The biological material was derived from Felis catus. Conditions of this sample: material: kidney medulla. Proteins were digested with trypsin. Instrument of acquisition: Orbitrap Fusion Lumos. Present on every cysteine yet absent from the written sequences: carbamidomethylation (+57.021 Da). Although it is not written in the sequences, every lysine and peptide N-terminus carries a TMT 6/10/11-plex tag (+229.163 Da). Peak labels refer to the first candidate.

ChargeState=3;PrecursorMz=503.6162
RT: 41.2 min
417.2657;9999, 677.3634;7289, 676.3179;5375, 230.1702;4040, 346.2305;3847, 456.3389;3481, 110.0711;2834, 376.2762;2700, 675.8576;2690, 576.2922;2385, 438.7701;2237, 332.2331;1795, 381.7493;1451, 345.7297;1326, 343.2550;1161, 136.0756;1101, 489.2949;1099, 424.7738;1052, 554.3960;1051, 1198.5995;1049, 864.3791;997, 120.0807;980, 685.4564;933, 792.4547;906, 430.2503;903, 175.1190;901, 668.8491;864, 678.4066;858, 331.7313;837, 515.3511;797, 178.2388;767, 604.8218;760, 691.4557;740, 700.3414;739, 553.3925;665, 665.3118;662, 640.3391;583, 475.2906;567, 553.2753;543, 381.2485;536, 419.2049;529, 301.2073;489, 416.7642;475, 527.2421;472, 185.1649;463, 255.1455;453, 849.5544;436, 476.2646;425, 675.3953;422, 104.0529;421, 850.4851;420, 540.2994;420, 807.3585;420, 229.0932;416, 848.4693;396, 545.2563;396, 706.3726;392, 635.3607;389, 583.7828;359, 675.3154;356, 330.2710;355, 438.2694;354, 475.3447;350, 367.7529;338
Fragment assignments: 376.28 y1+, 417.27 y5++, 540.30 y7++, 604.82 y8++, 301.21 b1+, 430.25 b2+, 676.32 b4+, 807.36 b5+, 864.38 b6+, 515.35 y2-NH3+, 685.46 y4-NH3+, 104.05 imm. M, 230.17 tag ion
Best hit: AEMDMGLRK 99%
Molecular formula: C58[13C]8H115N15[15N]2O18S2
Precursor error: +0.7 ppm
Source protein: hexokinase (HK1, A0ABI7Y7U3)
Organism: Felis catus
Measured neutral mass: 1507.827 Da